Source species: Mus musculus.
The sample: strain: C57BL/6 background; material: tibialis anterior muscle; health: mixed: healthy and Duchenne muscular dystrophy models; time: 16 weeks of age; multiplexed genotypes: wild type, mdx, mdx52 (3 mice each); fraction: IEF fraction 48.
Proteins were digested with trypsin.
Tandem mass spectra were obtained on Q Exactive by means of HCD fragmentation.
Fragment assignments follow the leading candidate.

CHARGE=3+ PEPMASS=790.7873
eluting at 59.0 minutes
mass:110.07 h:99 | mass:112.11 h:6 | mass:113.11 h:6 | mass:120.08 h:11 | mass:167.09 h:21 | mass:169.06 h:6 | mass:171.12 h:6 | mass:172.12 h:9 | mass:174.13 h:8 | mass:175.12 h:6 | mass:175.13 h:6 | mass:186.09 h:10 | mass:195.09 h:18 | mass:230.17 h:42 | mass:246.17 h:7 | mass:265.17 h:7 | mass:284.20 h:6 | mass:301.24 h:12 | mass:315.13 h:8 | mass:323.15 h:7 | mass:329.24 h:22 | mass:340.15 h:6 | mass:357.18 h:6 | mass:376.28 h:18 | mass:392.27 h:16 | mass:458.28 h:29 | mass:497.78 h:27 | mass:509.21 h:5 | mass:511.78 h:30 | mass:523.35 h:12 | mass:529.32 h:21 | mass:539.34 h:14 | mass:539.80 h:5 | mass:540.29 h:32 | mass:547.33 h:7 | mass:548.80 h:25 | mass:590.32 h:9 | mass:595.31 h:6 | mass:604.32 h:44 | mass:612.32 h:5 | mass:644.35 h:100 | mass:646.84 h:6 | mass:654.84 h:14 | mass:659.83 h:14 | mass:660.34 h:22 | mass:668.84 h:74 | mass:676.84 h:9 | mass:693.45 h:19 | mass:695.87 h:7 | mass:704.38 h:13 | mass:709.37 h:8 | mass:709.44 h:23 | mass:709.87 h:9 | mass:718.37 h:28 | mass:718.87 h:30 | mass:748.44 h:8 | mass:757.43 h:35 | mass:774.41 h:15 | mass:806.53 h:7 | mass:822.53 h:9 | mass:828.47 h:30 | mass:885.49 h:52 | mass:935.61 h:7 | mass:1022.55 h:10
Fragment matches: none
Matches: no confident match
Precursor neutral mass: 2369.340 Da